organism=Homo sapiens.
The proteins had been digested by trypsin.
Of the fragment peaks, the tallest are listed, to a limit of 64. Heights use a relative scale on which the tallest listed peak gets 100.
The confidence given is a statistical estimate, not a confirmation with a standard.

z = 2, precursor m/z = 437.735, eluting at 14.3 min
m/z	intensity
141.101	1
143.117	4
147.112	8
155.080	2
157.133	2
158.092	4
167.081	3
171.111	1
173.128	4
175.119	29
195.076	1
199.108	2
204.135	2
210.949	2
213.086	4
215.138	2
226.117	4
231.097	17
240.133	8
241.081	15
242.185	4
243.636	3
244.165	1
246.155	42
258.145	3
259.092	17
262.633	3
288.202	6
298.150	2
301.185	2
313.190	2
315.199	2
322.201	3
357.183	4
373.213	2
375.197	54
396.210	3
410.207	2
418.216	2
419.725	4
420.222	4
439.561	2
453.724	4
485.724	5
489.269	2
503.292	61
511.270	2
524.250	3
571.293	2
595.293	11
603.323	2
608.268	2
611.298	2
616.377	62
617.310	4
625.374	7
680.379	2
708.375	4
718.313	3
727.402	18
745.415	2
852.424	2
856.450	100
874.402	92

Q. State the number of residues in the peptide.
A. 7 residues in total.

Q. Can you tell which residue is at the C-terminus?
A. R, that is, arginine.

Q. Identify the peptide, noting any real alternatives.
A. EELKEAR (0.99)

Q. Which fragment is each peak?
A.
175.119: y(1) +R
246.155: y(2) +A
375.197: y(3) +E
503.292: y(4) +K
616.377: y(5) +L
745.415: y(6) +E
373.213: y(6) 2+
259.092: b(2) +EE
158.092: y(1)-NH3
357.183: y(3)-H2O
243.636: y(4)-NH3 2+
727.402: y(6)-H2O
241.081: b(2)-H2O
611.298: b(5)-H2O
231.097: a(2)
240.133: KE-H2O internal
242.185: LK internal
258.145: KE internal

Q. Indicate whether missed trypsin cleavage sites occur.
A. The enzyme failed to cut after K4, giving a count of 1.

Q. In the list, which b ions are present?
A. b2.

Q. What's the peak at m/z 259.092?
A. The signal at m/z 259.092 is annotated b(2): the first 2 residues (EE), charge 1+.